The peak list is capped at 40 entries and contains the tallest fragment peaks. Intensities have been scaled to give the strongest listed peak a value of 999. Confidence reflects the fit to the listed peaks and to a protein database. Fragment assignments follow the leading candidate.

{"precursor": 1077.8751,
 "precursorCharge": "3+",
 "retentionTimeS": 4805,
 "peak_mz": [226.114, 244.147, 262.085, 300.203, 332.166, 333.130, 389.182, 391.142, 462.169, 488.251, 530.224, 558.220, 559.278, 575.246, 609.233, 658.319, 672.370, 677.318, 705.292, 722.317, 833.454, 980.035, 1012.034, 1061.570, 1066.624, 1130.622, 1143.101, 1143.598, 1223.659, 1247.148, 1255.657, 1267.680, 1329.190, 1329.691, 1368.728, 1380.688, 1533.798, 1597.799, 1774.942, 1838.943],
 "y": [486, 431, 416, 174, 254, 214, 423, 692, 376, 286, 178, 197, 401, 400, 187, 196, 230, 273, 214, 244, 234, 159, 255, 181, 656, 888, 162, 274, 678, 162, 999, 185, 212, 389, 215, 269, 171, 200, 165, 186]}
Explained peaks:
y7 833.454
y10 +PTV 1130.622
y11 +H 1267.680
y12 +T 1368.728
y14 +ND 1597.799
y16 +QL 1838.943
y18^2+ +AI 1012.034
y19^2+ +V 1061.570
y20^2+ +Y 1143.101
y22^2+ +PQ 1255.657
y23^2+ +F 1329.190
b3 +IAM(+15.99) 332.166
b5 +NE 575.246
b6 +F 722.317
y10-64 1066.624
y14-64 1533.798
y16-64 1774.942
y18-64^2+ 980.035
y22-64^2+ 1223.659
y22-17^2+ 1247.148
b5-17 558.220
b6-64 658.319
b6-17 705.292
b12-64 1329.691
internal-M(+15.99)N 262.085
internal-PQY 389.182
internal-PQYV 488.251
internal-PQYVAI 672.370
y20^2+ isotope 1143.598
Potential peptides: {"IAM(+15.99)NEFPQYVAIQLNDTHPTVGVLELM(+15.99)R": "highly likely"}
Mods: oxidation on M3 and oxidation on M27
Molecular formula: C143H227N37O44S2
Theoretical neutral mass: 3230.6104 Da
Backbone bonds with an ion: 12 of 27
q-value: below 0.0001
Source protein: Alpha-1,4 glucan phosphorylase (EHI_096830, C4LWJ2)
Position in protein: 356-383
Organism: Entamoeba histolytica

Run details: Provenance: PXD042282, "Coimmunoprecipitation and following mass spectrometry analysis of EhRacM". Organism: Entamoeba histolytica HM-1:IMSS. Conditions of this sample: strain: HM-1:IMSS; material: trophozoites; genotype: empty vector (pEhEx-HA mock); treatment: DSP crosslinking; medium: BIS medium; extract: anti-HA co-immunoprecipitation eluate. Enzyme used for proteolysis: trypsin. For these measurements the instrument was Orbitrap Fusion Lumos.